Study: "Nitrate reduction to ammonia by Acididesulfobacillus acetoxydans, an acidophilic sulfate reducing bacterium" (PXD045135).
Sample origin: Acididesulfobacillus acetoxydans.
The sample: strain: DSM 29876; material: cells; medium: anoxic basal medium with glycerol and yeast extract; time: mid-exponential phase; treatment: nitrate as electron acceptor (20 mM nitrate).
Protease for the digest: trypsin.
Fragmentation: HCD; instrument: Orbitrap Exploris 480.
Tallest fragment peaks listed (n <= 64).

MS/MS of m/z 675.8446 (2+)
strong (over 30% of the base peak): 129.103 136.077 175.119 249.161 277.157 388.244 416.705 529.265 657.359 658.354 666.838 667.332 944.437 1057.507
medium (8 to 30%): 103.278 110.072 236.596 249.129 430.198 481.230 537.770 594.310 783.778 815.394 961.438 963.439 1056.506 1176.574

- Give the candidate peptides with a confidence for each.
  YLIEQNSDGRR
Reliability: almost certain, 99%

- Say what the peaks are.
  - 136.077: immonium Y
- 175.119: y1
- 249.161: a2
- 277.157: b2
- 388.244: y3
- 416.705: y7++
- 481.230: y8++
- 529.265: y9-NH3++
- 537.770: y9++
- 594.310: y10++
- 666.838: precursor-H2O++
- 667.332: precursor-NH3++
- 944.437: y8-NH3
- 961.438: y8
- 963.439: b8
- 1056.506: y9-H2O
- 1057.507: y9-NH3
- 1176.574: b10

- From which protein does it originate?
  DNA helicase RecQ (DEACI_1288, A0A8S0Y2C7), residues 344 to 354.

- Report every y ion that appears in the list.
  y1, y3, y7, y8, y9 and y10.